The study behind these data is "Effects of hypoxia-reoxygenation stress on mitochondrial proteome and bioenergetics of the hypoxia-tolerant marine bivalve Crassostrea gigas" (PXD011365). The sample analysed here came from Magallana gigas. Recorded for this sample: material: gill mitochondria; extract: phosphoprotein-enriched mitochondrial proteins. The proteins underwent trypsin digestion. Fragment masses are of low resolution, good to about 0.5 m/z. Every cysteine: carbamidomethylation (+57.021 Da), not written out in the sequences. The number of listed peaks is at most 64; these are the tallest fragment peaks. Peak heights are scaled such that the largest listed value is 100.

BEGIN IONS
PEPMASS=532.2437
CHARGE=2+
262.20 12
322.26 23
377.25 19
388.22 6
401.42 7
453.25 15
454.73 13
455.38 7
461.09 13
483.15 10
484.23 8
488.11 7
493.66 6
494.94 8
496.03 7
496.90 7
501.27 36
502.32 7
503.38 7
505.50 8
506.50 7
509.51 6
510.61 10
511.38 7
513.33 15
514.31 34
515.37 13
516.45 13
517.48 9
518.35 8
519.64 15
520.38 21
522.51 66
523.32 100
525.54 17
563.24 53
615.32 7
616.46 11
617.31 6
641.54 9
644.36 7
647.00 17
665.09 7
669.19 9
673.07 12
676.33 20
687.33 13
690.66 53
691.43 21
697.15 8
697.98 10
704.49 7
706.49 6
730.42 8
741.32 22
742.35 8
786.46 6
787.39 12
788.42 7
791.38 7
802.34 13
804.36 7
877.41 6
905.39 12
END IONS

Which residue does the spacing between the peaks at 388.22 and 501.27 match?
For a gap of 113.05, the match is leucine or isoleucine (L/I), with residue mass 113.08.

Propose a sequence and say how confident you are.
GTNDLWDSR
Estimated confidence: 0.99
Other candidates: none

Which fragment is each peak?
262.20 (y2), 377.25 (y3), 388.22 (b4), 453.25 (y7^2), 483.15 (b5-H2O), 501.27 (b5), 502.32 (b5 isotope), 523.32 (prec-H2O^2), 563.24 (y4), 676.33 (y5), 687.33 (b6), 791.38 (y6), 802.34 (b7), 905.39 (y7)